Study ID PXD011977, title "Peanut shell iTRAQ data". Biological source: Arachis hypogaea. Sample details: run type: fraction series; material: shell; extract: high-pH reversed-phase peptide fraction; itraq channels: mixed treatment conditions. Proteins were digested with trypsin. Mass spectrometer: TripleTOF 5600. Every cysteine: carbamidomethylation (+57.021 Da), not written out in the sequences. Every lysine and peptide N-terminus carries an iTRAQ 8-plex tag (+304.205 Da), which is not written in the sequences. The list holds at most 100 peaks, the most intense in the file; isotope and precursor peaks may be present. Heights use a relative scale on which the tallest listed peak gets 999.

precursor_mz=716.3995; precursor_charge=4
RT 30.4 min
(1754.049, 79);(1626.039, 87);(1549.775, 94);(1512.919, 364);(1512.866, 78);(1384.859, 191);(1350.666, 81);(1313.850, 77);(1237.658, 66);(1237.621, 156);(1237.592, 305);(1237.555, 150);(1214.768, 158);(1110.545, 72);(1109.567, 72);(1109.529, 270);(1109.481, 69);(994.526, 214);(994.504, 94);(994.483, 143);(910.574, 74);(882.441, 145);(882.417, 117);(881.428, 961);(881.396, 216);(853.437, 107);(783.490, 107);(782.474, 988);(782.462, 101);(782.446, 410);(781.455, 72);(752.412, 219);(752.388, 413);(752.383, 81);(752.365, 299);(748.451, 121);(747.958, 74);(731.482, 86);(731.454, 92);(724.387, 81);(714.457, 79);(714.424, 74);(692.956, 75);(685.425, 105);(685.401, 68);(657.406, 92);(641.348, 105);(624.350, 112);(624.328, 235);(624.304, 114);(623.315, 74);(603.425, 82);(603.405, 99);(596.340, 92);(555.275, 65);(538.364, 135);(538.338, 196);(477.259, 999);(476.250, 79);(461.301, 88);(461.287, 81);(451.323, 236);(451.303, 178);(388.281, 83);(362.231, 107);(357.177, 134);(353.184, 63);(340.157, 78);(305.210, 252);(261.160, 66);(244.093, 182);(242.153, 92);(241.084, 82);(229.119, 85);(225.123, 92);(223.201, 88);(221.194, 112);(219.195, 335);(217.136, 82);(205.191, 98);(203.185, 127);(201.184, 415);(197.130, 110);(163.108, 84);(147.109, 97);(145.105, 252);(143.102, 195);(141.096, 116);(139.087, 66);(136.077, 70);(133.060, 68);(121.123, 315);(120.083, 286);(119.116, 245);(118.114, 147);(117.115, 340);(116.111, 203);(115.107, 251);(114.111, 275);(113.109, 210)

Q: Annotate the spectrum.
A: 451.323 = y1, 538.338 = y2, 685.425 = y3, 782.474 = y4, 1214.768 = y5, 1313.850 = y6, 1384.859 = y7, 692.956 = y7++, 1512.919 = y8, 1626.039 = y9, 1754.049 = y10, 362.231 = b1, 477.259 = b2, 624.328 = b3, 752.388 = b4, 881.428 = b5, 994.504 = b6, 1109.529 = b7, 1237.592 = b8, 1350.666 = b9, 1549.775 = b11, 261.160 = y2-NH3++, 747.958 = y8-H2O++, 748.451 = y8-NH3++, 596.340 = a3, 724.387 = a4, 853.437 = a5, 229.119 = int(LD), 244.093 = int(DQ), 357.177 = int(LDQ), 305.210 = whole tag, 113.109 = tag reporter, 114.111 = tag reporter, 115.107 = tag reporter, 116.111 = tag reporter, 117.115 = tag reporter, 118.114 = tag reporter, 119.116 = tag reporter, 121.123 = tag reporter

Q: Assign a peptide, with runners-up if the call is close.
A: GDFQELDQIQAVKPFSK
Confidence: very strong
Next best: n/a

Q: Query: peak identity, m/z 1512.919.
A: The identity of the m/z 1512.919 peak is y8: the last 8 residues (QAVKPFSK), charge 1+.

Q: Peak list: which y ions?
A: y1, y2, y3, y4, y5, y6, y7, y8, y9 and y10.

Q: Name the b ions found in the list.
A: b1, b2, b3, b4, b5, b6, b7, b8, b9 and b11.

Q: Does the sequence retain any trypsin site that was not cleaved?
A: None.